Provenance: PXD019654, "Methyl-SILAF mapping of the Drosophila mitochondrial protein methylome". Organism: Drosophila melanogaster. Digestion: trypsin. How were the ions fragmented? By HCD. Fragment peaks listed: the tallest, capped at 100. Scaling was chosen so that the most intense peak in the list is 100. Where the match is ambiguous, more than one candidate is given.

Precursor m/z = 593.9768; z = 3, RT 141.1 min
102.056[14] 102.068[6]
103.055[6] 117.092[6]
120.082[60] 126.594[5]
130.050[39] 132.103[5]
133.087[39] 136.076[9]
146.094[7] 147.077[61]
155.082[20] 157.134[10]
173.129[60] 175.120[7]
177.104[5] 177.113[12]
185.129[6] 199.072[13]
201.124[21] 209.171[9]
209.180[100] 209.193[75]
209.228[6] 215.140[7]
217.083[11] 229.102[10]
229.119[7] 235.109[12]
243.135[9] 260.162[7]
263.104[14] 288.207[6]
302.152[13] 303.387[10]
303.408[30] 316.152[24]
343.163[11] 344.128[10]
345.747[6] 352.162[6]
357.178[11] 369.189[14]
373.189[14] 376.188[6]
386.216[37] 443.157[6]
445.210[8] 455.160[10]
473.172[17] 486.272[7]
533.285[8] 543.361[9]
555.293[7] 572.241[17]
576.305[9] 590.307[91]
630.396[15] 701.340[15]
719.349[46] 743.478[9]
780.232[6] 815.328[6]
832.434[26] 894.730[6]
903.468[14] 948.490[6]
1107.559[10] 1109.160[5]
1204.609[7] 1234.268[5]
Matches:
#1 SLDFLPGFALEGFPNR, 0.99
Modifications: none; Molecular formula: C84H122N20O23; Mass error: +5.3 ppm; Backbone bonds with an ion: 11 of 15; Stretches of unproven order: S1-L2, F4-L5, G7-F8, P14-N15
Peak labels: 590.307: y5, 120.082: F immonium, 173.129: a2, 719.349: y6, 386.216: y3, 832.434: y7, 316.152: b3, 201.124: b2, 701.340: y6-H2O, 102.056: E immonium, 903.468: y8, 369.189: y3-NH3, 373.189: int PGFA, 302.152: int PGF, 1107.559: y10, 576.305: b5, 445.210: b4-H2O, 533.285: y4, 1204.609: y11, 486.272: int PGFAL, 175.120: y1, 948.490: b9, 376.188: int LDF